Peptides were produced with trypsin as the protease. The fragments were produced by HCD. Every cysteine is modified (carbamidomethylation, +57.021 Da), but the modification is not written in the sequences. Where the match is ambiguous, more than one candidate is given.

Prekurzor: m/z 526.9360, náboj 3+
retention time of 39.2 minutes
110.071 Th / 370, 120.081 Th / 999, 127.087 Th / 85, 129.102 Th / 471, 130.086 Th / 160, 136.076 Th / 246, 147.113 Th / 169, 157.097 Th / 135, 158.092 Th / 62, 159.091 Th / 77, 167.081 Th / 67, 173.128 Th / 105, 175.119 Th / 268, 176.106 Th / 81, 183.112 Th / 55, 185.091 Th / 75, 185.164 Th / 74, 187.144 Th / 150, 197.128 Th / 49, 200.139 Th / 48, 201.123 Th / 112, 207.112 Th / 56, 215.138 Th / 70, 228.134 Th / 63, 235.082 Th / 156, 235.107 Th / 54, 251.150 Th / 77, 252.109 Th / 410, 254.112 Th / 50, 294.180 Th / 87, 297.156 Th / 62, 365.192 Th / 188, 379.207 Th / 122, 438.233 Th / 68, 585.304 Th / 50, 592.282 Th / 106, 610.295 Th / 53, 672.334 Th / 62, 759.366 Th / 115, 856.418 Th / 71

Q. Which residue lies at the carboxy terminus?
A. Lysine [K].

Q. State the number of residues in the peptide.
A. Residues: 15.

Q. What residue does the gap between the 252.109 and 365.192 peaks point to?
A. That is a gap of 113.083, so it matches leucine or isoleucine (L/I) (residue mass 113.084).

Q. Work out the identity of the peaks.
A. y1 = 147.113, y2 = 294.180, y4 = 438.233, y5 = 585.304, y6 = 672.334, y7 = 759.366, y8 = 856.418, b2 = 252.109, b3 = 365.192, b6 = 610.295, y1-18 = 129.102, y1-17 = 130.086, b2-17 = 235.082, b6-18 = 592.282, PS-28 internal = 157.097, PS-18 internal = 167.081, SI-28 internal = 173.128, SI-18 internal = 183.112, PS internal = 185.091, LT-28 internal = 187.144, LT-18 internal = 197.128, SI internal = 201.123, SF-28 internal = 207.112, LT internal = 215.138, SF internal = 235.107, HL internal = 251.150, imm H = 110.071, imm F = 120.081

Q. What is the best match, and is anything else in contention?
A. NHLTGSIPSSFGSFK - confident, 99%